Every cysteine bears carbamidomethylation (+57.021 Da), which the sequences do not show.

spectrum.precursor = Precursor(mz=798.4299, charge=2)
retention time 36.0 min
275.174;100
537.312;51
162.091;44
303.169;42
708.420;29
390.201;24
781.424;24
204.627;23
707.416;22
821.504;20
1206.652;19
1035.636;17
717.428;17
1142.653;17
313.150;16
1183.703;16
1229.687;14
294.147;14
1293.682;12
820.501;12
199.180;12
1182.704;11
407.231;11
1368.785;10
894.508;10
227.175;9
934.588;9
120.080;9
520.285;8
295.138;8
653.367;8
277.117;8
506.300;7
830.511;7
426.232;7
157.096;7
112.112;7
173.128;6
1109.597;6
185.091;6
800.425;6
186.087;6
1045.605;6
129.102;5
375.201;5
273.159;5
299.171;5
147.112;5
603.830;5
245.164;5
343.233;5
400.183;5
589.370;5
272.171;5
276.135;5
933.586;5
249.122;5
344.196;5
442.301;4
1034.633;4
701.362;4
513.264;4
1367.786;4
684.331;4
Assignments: 147.112 (y1); 294.147 (y2); 407.231 (y3); 506.300 (y4); 653.367 (y5); 781.424 (y7); 894.508 (y8); 1109.597 (y10); 1206.652 (y11); 603.830 (y11²⁺); 1293.682 (y12); 303.169 (b2); 390.201 (b3); 129.102 (y1-H2O); 276.135 (y2-H2O); 277.117 (y2-NH3); 343.233 (y3-CH4SO); 442.301 (y4-CH4SO); 589.370 (y5-CH4SO); 717.428 (y7-CH4SO); 830.511 (y8-CH4SO); 1045.605 (y10-CH4SO); 1142.653 (y11-CH4SO); 1229.687 (y12-CH4SO); 684.331 (b6-H2O); 112.112 (a1); 275.174 (a2); 295.138 (int PSQ-H2O); 299.171 (int QIG); 313.150 (int PSQ); 375.201 (int GAFV); 400.183 (int SPSQ); 426.232 (int PSQI); 120.080 (imm. F)
Sequence: [Delta:H(2)C(2)]-LYSPSQIGAFVLM[Oxidation]K
Confidence: 85%
Other contenders: none in contention
Mods: an acetaldehyde adduct on the N-terminus and oxidation on M13; Monoisotopic mass: 1594.8429 Da; Precursor mass error: +1.5 ppm; Matched intensity: 55%; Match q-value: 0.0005; Taxon: Mus musculus; Measured neutral mass: 1594.845 Da; Residues whose order the peaks leave open: L1-Y2, S5-Q6, G8-A9

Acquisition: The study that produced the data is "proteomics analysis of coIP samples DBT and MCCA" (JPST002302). Species of origin: Mus musculus. The sample: treatment: anti-DBT antibody pull-down. Enzyme used for proteolysis: trypsin. Peptides were fragmented with HCD and the spectra were recorded on Q Exactive.